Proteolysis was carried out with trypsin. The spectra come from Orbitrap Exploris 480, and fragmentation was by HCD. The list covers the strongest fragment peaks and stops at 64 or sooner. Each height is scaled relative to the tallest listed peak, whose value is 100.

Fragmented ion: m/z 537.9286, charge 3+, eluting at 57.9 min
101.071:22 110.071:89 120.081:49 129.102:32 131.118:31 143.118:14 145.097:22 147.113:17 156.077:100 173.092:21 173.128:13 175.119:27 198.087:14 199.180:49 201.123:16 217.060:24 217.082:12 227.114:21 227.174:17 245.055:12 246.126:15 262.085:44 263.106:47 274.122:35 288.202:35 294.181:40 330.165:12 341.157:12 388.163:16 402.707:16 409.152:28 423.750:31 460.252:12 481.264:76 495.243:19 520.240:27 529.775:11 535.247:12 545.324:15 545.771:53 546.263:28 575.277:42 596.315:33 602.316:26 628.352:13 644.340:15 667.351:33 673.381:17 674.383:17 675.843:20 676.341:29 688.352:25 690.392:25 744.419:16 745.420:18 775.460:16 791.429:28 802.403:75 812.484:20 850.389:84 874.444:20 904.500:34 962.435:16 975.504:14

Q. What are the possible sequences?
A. M[Oxidation]NFITGQHAAALNAH
Reliability: 0.99

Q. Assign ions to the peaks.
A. 156.077 [y1]; 110.071 [immonium H]; 545.771 [y11++]; 120.081 [immonium F]; 262.085 [b2]; 667.351 [y7]; 596.315 [y6]; 676.341 [y13++ 13C]; 409.152 [b3]; 602.316 [y12++]; 101.071 [immonium Q]; 227.114 [y2]; 675.843 [y13++]; 495.243 [y10++]; 402.707 [y8++]; 198.087 [b2-CH4SO]; 245.055 [b2-NH3]; 341.157 [y3]; 535.247 [b10-H2O++]

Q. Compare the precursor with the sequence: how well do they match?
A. By calculation the m/z is 537.9281, which means an error of +1.0 ppm.

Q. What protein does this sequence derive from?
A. ATP-binding component of mannitol ABC transport protein (RL4215, Q1MBH9, Rhizobium johnstonii), residues 239 to 253; number of other genes with the same peptide: 4.